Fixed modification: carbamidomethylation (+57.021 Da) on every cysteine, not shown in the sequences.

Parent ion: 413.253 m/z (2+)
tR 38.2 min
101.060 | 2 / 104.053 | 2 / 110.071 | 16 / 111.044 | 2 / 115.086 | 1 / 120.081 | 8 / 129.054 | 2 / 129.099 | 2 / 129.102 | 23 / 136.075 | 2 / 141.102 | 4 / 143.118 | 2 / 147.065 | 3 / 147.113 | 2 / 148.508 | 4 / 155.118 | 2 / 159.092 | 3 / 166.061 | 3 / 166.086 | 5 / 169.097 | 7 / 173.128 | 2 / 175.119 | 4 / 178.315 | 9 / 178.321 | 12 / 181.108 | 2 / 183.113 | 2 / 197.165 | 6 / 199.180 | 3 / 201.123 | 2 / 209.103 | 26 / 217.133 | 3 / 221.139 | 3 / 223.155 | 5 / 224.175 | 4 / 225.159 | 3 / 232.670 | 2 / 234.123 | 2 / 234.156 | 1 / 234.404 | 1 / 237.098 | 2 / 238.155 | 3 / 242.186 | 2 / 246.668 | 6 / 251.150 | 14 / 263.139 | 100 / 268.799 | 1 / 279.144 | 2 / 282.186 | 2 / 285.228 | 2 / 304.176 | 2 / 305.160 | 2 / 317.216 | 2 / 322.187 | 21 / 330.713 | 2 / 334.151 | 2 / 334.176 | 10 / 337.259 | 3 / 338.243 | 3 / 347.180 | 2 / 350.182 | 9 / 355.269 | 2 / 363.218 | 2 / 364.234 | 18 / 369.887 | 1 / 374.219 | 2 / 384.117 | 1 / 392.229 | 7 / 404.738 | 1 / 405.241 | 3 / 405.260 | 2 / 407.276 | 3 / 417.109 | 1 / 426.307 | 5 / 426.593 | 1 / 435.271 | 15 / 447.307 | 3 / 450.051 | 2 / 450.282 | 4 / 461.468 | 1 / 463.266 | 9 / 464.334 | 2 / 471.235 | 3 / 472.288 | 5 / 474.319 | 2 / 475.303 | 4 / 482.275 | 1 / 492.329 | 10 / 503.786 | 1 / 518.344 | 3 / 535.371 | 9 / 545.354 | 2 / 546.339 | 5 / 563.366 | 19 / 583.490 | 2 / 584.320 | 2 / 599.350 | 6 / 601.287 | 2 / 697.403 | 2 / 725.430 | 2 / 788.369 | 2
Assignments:
m/z 166.086: y1 +F
m/z 263.139: y2 +P
m/z 334.176: y3 +A
m/z 471.235: y4 +H
m/z 584.320: y5 +L
m/z 697.403: y6 +L
m/z 242.186: b2 +KL
m/z 355.269: b3 +L
m/z 492.329: b4 +H
m/z 246.668: b4²⁺
m/z 563.366: b5 +A
m/z 282.186: b5²⁺
m/z 330.713: b6²⁺ +P
m/z 224.175: b2-H2O
m/z 225.159: b2-NH3
m/z 337.259: b3-H2O
m/z 338.243: b3-NH3
m/z 474.319: b4-H2O
m/z 475.303: b4-NH3
m/z 238.155: b4-NH3²⁺
m/z 545.354: b5-H2O
m/z 546.339: b5-NH3
m/z 464.334: a4
m/z 535.371: a5
m/z 404.738: prec-NH3²⁺
m/z 141.102: int. AP-CO
m/z 169.097: int. AP
m/z 181.108: int. HA-CO
m/z 209.103: int. HA
m/z 223.155: int. LH-CO
m/z 251.150: int. LH
m/z 322.187: int. LHA
m/z 364.234: int. LLH
m/z 435.271: int. LLHA
m/z 110.071: H immonium
m/z 120.081: F immonium
Sequence: KLLHAPF, probability 99%
Mods: none
Elemental formula: C41H64N10O8
Calculated monoisotopic mass: 824.4909 Da
Bond coverage: 6 of 6
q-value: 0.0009
Neutral mass: 824.491 Da
Termini: one end was not made by the enzyme

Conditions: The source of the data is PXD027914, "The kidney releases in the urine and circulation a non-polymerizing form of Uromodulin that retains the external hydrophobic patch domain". Conditions of this sample: organism: Homo sapiens; method: Orbitrap Fusion Lumos, trypsin digest, EThcD. Enzyme used for proteolysis: trypsin. The method of fragmentation was HCD.